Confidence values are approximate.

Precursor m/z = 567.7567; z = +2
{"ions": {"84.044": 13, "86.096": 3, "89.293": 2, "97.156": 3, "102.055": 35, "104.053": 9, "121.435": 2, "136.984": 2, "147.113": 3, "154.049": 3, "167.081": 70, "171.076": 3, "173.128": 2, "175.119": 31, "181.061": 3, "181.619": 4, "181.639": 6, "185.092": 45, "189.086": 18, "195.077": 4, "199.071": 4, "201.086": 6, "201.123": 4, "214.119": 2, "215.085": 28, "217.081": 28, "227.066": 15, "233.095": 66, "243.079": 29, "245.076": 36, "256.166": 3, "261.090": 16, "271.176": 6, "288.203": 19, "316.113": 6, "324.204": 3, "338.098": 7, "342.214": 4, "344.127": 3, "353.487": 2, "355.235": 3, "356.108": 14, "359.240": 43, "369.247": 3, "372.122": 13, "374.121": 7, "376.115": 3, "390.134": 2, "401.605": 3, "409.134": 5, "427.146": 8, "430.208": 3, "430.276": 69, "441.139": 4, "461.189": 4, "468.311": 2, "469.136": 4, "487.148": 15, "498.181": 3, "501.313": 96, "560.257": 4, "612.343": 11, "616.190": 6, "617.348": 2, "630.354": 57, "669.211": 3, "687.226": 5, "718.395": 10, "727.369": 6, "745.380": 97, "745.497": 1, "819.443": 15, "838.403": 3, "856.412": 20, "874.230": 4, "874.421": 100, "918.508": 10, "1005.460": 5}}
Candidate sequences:
- EMEDEAAALR [99%]
PTMs: none
Elemental formula: C45H75N13O19S
Monoisotopic mass: 1133.5023 Da
Error: -3.0 ppm
Share of listed intensity explained: 74%
Cleavages seen: 9 of 9
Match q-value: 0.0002
Order not shown by the fragments: none
Interpreted peaks: 84.044: imm. E-H2O | 86.096: imm. L/I | 102.055: a1 | 104.053: imm. M | 175.119: y1 | 201.086: int. EA | 214.119: int. AAA | 217.081: int. ED-CO | 227.066: int. ED-H2O | 233.095: a2 | 243.079: b2-H2O | 245.076: int. ED | 256.166: int. AAL | 261.090: b2 | 271.176: y2-NH3 | 288.203: y2 | 316.113: int. DEA | 342.214: y3-NH3 | 356.108: int. EDE-H2O | 359.240: y3 | 372.122: b3-H2O | 374.121: int. EDE | 376.115: int. MED | 390.134: b3 | 430.276: y4 | 487.148: b4-H2O | 501.313: y5 | 612.343: y6-H2O | 616.190: b5-H2O | 630.354: y6 | 687.226: b6-H2O | 727.369: y7-H2O | 745.380: y7 | 856.412: y8-H2O | 874.421: y8 | 1005.460: y9

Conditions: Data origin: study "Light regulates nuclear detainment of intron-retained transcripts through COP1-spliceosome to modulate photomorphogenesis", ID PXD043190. Organism(s): Arabidopsis thaliana. Proteolysis was carried out with trypsin. Instrument used: Orbitrap Fusion. Fragmentation used: HCD.